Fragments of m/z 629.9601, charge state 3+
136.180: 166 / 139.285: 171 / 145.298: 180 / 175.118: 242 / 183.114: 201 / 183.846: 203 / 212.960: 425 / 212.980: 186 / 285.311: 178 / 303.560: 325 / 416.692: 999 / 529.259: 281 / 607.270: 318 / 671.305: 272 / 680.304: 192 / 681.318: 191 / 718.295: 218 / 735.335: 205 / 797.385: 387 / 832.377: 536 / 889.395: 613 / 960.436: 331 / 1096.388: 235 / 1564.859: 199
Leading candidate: VTAQEPSSQAGPQEESSR
Conf.: 90%
Other possibilities: none found
Modified residues: none
Elemental formula: C75H122N24O33
Monoisotopic mass: 1886.8606 Da
Precursor error: -1.1 ppm
Explained intensity: 61%
From protein: Ras association domain family member 4 (RASSF4, A0A3Q1LR92)
Location: 101-118
Order not shown by the fragments: V1-E5, P6-Q9, E14-S17
Annotated peaks:
416.692,y7(2+)
889.395,y8
832.377,y7
960.436,y9
607.270,y5
529.259,b5
671.305,y13-H2O(2+)
175.118,y1
718.295,y6-NH3
735.335,y6
183.114,b2-H2O
680.304,y13(2+)

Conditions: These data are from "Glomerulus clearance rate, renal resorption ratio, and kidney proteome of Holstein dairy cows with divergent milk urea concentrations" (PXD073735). Organism(s): Bos taurus. Conditions of this sample: strain: German Holstein; material: kidney cortex and medulla; medium: total mixed ration, 15% crude protein. Proteolysis was carried out with trypsin. Analysis was carried out on Q Exactive HF.